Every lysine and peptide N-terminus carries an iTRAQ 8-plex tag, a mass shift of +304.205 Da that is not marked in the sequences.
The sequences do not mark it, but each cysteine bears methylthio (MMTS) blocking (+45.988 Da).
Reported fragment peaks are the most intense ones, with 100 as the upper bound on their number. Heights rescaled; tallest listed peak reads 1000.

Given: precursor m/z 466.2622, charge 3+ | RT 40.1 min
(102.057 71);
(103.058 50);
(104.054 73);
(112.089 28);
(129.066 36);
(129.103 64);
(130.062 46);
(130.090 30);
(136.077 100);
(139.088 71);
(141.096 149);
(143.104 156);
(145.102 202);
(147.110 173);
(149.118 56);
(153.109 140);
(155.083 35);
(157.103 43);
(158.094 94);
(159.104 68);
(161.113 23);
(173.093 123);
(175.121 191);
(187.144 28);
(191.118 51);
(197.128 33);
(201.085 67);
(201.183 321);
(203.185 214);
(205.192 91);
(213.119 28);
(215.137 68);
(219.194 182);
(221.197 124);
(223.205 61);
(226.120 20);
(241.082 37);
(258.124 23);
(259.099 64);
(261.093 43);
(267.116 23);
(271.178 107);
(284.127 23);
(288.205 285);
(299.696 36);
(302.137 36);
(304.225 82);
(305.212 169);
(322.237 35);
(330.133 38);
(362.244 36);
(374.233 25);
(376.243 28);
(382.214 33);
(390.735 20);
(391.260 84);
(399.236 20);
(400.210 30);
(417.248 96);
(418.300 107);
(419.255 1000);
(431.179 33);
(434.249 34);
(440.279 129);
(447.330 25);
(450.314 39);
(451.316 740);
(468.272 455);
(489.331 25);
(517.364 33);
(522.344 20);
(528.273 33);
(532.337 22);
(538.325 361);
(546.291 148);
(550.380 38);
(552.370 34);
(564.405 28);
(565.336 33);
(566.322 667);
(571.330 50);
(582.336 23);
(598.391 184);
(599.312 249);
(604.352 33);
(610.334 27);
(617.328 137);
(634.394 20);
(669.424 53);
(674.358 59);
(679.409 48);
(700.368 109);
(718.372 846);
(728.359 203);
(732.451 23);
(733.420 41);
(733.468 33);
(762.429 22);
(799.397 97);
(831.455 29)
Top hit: NFITAEELR
ID confidence: 99%
Modifications: only the fixed ones
Error: -1.2 ppm
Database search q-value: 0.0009
Source protein: Alpha-actinin-4 (ACTN4, O43707)
Location: 860-868
Organism: Homo sapiens
Neutral mass: 1395.765 Da
What each peak is:
102.057	imm(E)
112.089	imm(R-NH3)
155.083	int TA-H2O
158.094	y1-NH3
173.093	int TA
175.121	y1
201.085	int AE
271.178	y2-NH3
284.127	int TAE-H2O
288.205	y2
302.137	int TAE
305.212	cleaved tag
330.133	int AEE
391.260	a1
399.236	y3-H2O
417.248	y3
419.255	b1
431.179	int TAEE
528.273	y4-H2O
538.325	a2
546.291	y4
566.322	b2
599.312	y5-H2O
617.328	y5
679.409	b3
700.368	y6-H2O
718.372	y6
831.455	y7

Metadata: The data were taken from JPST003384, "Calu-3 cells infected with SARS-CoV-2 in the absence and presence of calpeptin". The analysed material came from Homo sapiens. The digesting enzyme was trypsin. Instrument: TripleTOF 5600.